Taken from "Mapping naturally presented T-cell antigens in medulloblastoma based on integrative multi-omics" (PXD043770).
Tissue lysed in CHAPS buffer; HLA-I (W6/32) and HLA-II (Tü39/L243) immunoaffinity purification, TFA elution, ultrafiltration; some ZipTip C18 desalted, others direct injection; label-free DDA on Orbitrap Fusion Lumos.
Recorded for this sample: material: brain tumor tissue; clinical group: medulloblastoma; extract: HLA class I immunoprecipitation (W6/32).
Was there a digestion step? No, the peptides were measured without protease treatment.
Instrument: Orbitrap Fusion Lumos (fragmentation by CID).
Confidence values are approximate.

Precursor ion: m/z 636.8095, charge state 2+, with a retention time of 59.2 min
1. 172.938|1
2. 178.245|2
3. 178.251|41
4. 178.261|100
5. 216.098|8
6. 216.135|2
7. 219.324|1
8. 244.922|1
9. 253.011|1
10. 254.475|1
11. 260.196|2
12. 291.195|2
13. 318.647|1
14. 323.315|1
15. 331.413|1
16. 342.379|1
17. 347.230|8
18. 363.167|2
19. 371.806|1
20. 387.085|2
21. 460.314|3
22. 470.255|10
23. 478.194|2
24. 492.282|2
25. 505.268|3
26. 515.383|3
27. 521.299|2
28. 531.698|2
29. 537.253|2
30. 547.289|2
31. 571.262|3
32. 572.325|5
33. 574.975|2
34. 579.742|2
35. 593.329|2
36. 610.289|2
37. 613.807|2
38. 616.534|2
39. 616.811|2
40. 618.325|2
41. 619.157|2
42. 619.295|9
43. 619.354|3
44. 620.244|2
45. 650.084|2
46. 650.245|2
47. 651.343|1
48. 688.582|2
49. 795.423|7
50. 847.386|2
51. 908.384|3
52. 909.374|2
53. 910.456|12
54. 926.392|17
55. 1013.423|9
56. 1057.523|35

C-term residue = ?
It is leucine or isoleucine (L/I).

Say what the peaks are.
260.196 [y2] | 347.230 [y3] | 460.314 [y4] | 795.423 [y7] | 910.456 [y8] | 1057.523 [y9] | 216.098 [b2] | 363.167 [b3] | 478.194 [b4] | 650.245 [b6] | 926.392 [b8] | 1013.423 [b9] | 571.262 [b10 2+] | 908.384 [b8-H2O] | 492.282 [int(YISK)]

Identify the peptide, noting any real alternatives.
  SQFDGDYISKL (prob. 99%)

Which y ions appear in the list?
y2, y3, y4, y7, y8 and y9.

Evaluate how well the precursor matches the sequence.
That is an error of +0.8 ppm, since the calculated m/z is 636.8090.